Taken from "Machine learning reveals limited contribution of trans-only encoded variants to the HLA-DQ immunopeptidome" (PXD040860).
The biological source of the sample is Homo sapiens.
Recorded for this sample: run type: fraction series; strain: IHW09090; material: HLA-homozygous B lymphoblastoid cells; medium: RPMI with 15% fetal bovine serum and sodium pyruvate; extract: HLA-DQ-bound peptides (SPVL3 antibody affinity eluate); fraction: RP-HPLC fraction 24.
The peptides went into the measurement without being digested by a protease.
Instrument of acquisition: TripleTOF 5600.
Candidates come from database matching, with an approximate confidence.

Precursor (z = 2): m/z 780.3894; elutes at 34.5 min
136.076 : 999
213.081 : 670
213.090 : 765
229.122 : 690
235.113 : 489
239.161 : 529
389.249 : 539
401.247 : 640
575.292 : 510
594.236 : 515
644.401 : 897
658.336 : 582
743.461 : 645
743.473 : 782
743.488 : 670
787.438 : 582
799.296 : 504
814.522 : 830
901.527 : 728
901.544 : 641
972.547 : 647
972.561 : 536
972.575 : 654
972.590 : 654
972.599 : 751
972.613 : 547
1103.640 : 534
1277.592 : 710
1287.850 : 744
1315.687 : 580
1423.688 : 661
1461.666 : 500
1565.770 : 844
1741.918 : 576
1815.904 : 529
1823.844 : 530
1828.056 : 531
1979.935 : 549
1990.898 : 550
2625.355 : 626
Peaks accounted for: 389.249 y3, 644.401 y6, 743.473 y7, 799.296 b8-H2O, 814.522 y8, 901.544 y9, 972.590 y10, 1103.640 y11, 1315.687 y13
Ranked matches:
1. EDPDMASAVAAIRTL (confidence 0.99)
Mods: none
Calculated monoisotopic mass: 1558.7661 Da
Mass error: -1.2 ppm
Intensity explained: 23%
Cleavages seen: 8 of 14
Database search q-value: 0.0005
Protein: Translation initiation factor eIF2B subunit alpha (EIF2B1, Q14232)
Protein's organism: Homo sapiens